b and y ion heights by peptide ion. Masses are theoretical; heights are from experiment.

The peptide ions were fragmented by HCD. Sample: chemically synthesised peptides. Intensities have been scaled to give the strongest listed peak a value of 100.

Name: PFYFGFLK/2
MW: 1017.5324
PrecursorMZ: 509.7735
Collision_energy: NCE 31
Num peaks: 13
147.113 19 y1
245.128 49 b2
260.197 16 y2
407.265 6 y3
408.192 12 b3
464.287 19 y4
555.260 2 b4
611.355 32 y5
612.282 5 b5
759.350 8 b6
774.419 100 y6
872.434 1 b7
921.487 72 y7

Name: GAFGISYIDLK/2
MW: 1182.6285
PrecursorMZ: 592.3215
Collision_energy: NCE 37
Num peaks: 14
129.066 15 b2
147.113 39 y1
260.197 98 y2
276.134 24 b3
333.156 47 b4
375.224 70 y3
446.240 2 b5
488.308 35 y4
533.272 1 b6
651.371 27 y5
738.403 100 y6
851.487 21 y7
908.509 57 y8
1055.577 7 y9

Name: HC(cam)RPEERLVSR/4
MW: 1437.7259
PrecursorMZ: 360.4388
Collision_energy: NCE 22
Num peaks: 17
175.119 2 y1
227.603 9 b3++
262.151 7 y2
298.097 2 b2
315.706 3 y5++
322.484 5 b7+++
329.186 3 y8+++
340.650 6 b5++
380.227 18 y6++
381.219 5 y9+++
393.201 1 b9+++
405.172 2 b6++
422.212 1 b10+++
434.563 100 y10+++
444.749 2 y7++
474.303 3 y4
493.275 17 y8++

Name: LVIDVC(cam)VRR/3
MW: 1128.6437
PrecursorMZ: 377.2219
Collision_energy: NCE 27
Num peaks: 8
175.119 5 y1
213.160 7 b2
345.197 41 y5++
402.711 14 y6++
459.253 100 y7++
508.787 29 y8++
590.319 1 y4
804.414 1 y6

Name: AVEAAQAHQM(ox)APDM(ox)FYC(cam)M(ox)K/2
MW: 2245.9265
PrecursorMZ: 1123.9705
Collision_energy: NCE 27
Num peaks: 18
294.148 29 y2
371.193 35 b4
442.230 41 b5
454.179 100 y3
617.242 47 y4
778.384 65 b8
803.811 35 y12++
839.330 29 y13++
906.443 82 b9
911.346 59 y6
938.878 35 y15++
974.396 41 y16++
1053.478 76 b10
1194.463 47 y9
1336.595 53 b13
1341.498 65 y10
1469.557 47 y11
1606.616 53 y12

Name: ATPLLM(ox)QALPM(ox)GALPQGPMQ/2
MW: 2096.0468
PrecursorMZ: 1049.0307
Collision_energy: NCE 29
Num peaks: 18
147.076 8 y1
278.117 4 y2
375.170 13 y3
432.191 27 y4
496.313 2 b5
560.250 2 y5
643.348 2 b6
657.302 100 y6
770.387 12 y7
771.407 5 b7
842.444 14 b8
898.445 3 y9
955.528 29 b9
1142.533 38 y11
1255.617 3 y12
1256.638 2 b12
1327.675 4 b13
1440.759 10 b14

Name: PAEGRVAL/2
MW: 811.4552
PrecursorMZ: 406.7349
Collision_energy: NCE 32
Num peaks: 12
132.102 4 y1
169.097 14 b2
203.139 1 y2
256.135 3 b5++
298.140 1 b3
305.669 2 b6++
341.188 3 b7++
511.262 2 b5
515.330 25 y5
644.373 51 y6
681.368 2 b7
715.410 100 y7

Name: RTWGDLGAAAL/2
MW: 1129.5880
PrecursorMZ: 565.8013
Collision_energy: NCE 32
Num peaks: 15
132.102 27 y1
203.139 35 y2
274.176 3 y3
365.188 2 b6++
393.698 22 b7++
429.217 27 b8++
444.235 2 b3
464.735 8 b9++
500.254 2 b10++
616.284 17 b5
729.368 6 b6
786.389 57 b7
857.426 100 b8
928.464 90 b9
999.501 29 b10

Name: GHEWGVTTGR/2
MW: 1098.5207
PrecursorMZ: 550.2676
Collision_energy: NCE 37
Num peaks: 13
175.119 9 y1
195.088 100 b2
232.140 3 y2
324.130 39 b3
333.188 4 y3
434.236 10 y4
521.757 3 y9++
533.304 3 y5
567.231 2 b5
590.326 39 y6
666.299 1 b6
776.405 59 y7
905.448 56 y8

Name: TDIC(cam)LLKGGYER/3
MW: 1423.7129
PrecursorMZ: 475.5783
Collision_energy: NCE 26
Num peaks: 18
175.119 7 y1
217.082 28 b2
330.166 2 b3
355.185 9 y6++
411.727 7 y7++
467.225 3 y3
468.269 12 y8++
490.197 3 b4
524.246 4 y4
548.284 73 y9++
581.268 39 y5
603.281 2 b5
604.826 100 y10++
662.340 66 y11++
709.363 20 y6
822.447 13 y7
935.531 9 y8
1095.562 2 y9

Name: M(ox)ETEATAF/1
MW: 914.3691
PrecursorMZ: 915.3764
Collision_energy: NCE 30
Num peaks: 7
166.086 5 y1
237.123 7 y2
277.085 100 b2
378.133 51 b3
507.176 43 b4
578.213 20 b5
679.260 10 b6

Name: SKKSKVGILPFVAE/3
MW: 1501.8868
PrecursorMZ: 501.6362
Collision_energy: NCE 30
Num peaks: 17
148.060 100 y1
216.134 12 b2
219.098 78 y2
318.166 2 y3
414.769 2 b8++
431.261 1 b4
471.311 13 b9++
519.837 14 b10++
536.824 9 y10++
559.356 2 b5
593.371 86 b11++
642.906 60 b12++
658.425 2 b6
678.424 18 b13++
828.530 5 b8
941.614 14 b9
1185.735 3 b11